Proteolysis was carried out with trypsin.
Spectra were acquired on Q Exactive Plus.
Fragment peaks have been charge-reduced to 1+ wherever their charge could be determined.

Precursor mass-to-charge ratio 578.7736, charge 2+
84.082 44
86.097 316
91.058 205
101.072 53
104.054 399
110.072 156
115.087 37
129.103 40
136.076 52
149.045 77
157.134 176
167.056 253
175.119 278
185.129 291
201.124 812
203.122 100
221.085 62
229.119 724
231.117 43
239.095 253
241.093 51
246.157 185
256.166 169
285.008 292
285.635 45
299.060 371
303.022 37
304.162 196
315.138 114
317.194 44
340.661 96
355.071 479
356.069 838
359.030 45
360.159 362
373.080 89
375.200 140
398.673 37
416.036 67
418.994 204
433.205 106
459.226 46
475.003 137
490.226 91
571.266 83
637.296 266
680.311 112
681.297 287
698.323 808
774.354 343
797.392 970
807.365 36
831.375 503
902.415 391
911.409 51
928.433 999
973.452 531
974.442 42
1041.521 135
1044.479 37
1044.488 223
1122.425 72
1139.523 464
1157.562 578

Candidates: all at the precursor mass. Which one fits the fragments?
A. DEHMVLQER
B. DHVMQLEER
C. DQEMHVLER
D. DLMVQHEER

Best fit: D

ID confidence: 99%
Annotated peaks: 175.12 -> y1, 304.16 -> y2, 433.21 -> y3, 285.64 -> y4^2+, 698.32 -> y5, 797.39 -> y6, 928.43 -> y7, 1041.52 -> y8, 229.12 -> b2, 360.16 -> b3, 459.23 -> b4, 680.31 -> y5-H2O, 681.30 -> y5-NH3, 340.66 -> y5-H2O^2+, 911.41 -> y7-NH3, 201.12 -> a2, 203.12 -> int MV-CO, 231.12 -> int MV, 86.10 -> L/I immonium, 101.07 -> Q immonium, 104.05 -> M immonium, 110.07 -> H immonium